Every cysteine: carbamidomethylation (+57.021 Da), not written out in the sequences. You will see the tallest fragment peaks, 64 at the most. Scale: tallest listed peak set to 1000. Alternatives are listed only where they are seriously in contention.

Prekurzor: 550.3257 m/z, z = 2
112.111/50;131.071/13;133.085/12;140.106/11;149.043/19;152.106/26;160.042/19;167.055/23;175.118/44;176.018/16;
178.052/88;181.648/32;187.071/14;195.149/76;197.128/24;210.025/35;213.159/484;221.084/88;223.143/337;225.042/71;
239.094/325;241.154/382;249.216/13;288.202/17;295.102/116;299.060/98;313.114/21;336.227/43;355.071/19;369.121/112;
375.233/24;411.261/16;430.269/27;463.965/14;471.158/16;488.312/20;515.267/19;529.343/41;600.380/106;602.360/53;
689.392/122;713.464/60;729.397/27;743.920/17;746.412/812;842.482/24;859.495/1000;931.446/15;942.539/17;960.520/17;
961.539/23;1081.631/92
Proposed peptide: (+26.02)-LTIGSNLSIR, high
Calculated mass: 1098.6397 Da | Bond coverage: 9 of 9 | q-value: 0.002 | Protein: X-ray repair cross-complementing protein 5 (XRCC5, P13010) | Location: 251-260 | Protein's organism: Homo sapiens | Neutral mass: 1098.637 Da | Order not shown by the fragments: none
Explained peaks:
* 112.111 = a1+
* 140.106 = b1+
* 175.118 = y1+
* 213.159 = a2+
* 223.143 = b2-H2O+
* 241.154 = b2+
* 288.202 = y2+
* 336.227 = b3-H2O+
* 375.233 = y3+
* 411.261 = b4+
* 488.312 = y4+
* 602.360 = y5+
* 689.392 = y6+
* 746.412 = y7+
* 859.495 = y8+
* 942.539 = y9-H2O+

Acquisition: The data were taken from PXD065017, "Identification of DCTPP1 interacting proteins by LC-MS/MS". Species of origin: Homo sapiens. Recorded for this sample: strain: HTR-8/SVneo; material: cell lysate; treatment: anti-HA immunoprecipitation; extract: anti-HA immunoprecipitate, in-gel tryptic digest. Proteins were digested with trypsin. Data acquired on Orbitrap Eclipse. The peak lists were processed by MaxQuant, which moves fragments of known charge to their 1+ m/z.